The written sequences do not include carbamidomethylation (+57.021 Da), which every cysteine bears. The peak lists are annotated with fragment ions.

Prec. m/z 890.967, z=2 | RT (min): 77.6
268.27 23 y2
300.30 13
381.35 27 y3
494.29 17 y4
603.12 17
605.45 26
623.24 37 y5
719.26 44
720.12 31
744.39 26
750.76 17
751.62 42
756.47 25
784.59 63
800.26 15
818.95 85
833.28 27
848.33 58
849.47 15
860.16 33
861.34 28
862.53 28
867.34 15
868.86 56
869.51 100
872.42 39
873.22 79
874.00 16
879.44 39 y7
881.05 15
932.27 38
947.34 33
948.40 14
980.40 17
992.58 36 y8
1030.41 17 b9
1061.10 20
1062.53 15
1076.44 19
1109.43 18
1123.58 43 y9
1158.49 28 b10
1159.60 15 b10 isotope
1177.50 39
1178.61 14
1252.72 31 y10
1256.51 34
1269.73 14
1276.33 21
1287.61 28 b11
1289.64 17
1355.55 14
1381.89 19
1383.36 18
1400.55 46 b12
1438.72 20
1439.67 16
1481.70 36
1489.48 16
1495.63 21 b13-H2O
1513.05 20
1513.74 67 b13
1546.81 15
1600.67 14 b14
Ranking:
1. LNATEEMLQQELLSR[Label:13C(6)]: 99%
Elemental formula: C68[13C]6H127N21O27S | Backbone bonds with an ion: 10 of 14 | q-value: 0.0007 | Source protein: Liprin-beta-1 (Ppfibp1, Q8C8U0) | Organism: Mus musculus | Measured neutral mass: 1779.919 Da | Residues whose order the peaks leave open: L1-E5

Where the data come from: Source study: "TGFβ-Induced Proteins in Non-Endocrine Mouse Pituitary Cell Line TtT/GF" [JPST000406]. The sample comes from Mus musculus. Sample details: strain: TtT/GF; material: cultured cells; silac mix: vehicle (light) and SB431542 TGFβ receptor I inhibitor (heavy); fraction: fraction 3. The enzyme used for digestion was trypsin. The peptides were measured on LTQ Orbitrap. Fragments were measured at unit resolution, so match them within 0.5 m/z.